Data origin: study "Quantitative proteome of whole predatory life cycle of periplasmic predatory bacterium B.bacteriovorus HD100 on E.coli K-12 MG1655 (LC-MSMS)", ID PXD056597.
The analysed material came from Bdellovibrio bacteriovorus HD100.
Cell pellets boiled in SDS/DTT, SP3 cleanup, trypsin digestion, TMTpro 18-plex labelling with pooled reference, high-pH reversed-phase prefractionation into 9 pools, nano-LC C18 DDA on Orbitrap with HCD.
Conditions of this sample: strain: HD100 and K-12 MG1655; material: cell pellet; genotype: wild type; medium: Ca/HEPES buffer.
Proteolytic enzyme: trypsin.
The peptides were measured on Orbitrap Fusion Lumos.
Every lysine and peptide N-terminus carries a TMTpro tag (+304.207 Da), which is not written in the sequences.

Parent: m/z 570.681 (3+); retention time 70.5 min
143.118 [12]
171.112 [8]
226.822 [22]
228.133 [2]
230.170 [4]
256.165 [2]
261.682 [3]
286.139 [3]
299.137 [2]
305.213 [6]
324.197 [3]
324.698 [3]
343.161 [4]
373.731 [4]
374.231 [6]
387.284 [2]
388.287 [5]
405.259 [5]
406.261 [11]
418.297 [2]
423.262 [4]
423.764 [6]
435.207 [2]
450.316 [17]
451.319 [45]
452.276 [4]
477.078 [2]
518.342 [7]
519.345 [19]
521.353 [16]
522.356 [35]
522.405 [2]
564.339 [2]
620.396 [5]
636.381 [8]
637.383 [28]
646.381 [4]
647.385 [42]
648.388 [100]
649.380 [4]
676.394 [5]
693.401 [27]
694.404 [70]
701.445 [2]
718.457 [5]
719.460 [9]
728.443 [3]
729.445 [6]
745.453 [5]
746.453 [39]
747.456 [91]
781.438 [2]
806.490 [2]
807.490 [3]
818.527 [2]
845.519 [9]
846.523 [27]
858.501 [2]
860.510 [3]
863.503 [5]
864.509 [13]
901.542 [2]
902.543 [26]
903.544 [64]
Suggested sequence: TIEVVGIGDAK
Chance of being right: 0.99
Monoisotopic mass: 1709.0220 Da
Intensity explained: 65%
Bonds covered: 10 of 10
From protein: Uncharacterized protein (Bd0674, Q6MQ13)
Location: 174-184
Observed mass: 1709.021 Da
Fragment assignments: b3 648.388 | b4 747.456 | y4 694.404 | b6 903.544 | y1 451.319 | y2 522.356 | y3 637.383 | b5 846.523 | b2 519.345 | y6 864.509 | int. GI-CO 143.118 | b1 406.261 | a4 719.460 | int. GI 171.112 | b4-H2O 729.445 | intact tag 305.213 | a3 620.396 | y4-H2O 676.394 | int. GIGD 343.161 | y5 807.490 | int. IGD 286.139 | y2^2 261.682 | int. GIG 228.133 | a5 818.527 | int. VVG 256.165